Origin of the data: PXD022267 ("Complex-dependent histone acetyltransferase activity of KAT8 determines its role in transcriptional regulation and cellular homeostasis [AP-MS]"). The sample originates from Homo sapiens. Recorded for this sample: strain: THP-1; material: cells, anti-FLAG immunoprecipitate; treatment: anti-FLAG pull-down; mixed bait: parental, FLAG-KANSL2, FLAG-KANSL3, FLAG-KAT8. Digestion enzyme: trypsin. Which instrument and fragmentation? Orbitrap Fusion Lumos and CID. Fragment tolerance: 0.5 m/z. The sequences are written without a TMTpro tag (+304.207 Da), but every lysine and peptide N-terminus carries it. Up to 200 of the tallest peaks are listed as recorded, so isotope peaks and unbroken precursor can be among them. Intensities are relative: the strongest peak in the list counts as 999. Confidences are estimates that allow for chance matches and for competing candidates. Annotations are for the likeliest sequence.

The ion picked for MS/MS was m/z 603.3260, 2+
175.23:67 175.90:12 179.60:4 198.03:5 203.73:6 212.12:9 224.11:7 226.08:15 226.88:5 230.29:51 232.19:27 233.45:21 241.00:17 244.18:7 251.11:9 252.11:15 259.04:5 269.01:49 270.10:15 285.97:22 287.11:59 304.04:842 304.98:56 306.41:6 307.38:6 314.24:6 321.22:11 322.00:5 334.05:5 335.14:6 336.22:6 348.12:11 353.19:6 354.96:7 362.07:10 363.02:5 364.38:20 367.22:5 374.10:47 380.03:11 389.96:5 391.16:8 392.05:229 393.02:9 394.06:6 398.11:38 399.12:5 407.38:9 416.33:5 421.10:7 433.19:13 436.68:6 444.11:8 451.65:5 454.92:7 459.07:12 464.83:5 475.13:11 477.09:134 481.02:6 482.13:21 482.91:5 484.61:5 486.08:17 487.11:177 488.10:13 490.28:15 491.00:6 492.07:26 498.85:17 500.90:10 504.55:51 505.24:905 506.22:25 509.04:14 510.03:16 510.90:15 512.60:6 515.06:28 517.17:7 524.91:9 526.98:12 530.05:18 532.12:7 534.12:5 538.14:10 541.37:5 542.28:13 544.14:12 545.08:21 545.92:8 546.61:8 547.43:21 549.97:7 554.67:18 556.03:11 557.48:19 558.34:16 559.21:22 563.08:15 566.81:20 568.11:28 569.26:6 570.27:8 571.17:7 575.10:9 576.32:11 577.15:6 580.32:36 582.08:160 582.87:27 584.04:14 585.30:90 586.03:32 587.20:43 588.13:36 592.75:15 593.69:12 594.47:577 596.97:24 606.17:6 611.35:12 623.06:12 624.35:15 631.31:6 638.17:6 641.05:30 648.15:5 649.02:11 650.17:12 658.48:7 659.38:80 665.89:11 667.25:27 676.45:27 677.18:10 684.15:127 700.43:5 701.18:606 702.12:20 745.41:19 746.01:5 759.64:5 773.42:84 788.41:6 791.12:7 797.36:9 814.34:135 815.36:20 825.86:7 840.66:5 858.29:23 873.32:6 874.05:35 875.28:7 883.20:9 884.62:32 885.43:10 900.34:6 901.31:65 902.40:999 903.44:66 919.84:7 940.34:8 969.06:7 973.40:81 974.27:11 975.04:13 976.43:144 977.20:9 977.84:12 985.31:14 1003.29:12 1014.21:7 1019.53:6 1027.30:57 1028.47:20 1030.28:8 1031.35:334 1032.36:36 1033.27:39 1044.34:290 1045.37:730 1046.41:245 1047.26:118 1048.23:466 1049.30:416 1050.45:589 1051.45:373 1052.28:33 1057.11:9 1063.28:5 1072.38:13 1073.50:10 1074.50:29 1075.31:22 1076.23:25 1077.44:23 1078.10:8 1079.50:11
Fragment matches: 175.23 (y1 +R); 304.04 (y2 +E); 701.18 (y6); 814.34 (y7 +I); 392.05 (b1 +S); 505.24 (b2 +I); 659.38 (b4 +PG); 773.42 (b5 +N); 902.40 (b6 +E); 1031.35 (b7 +E); 285.97 (y2-H2O); 287.11 (y2-NH3); 587.20 (y5-NH3); 684.15 (y6-NH3); 487.11 (b2-H2O); 585.30 (b3-NH3); 477.09 (a2); 594.47 (parent-H2O^2+); 393.02 (b1 M+1); 488.10 (b2-H2O M+1); 506.22 (b2 M+1); 702.12 (y6 M+1); 815.36 (y7 M+1); 903.44 (b6 M+1); 1032.36 (b7 M+1)
Call: SIPGNEER (99%)
Modifications: only the fixed ones; Chemical formula: C44[13C]7H85N13[15N]2O18; Calculated mass: 1204.6373 Da; Precursor mass error: +0.2 ppm; Cleavages seen: 6 of 7; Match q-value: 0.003; Precursor neutral mass: 1204.637 Da; Termini: one end was not made by the enzyme; Residues whose order the peaks leave open: P3-G4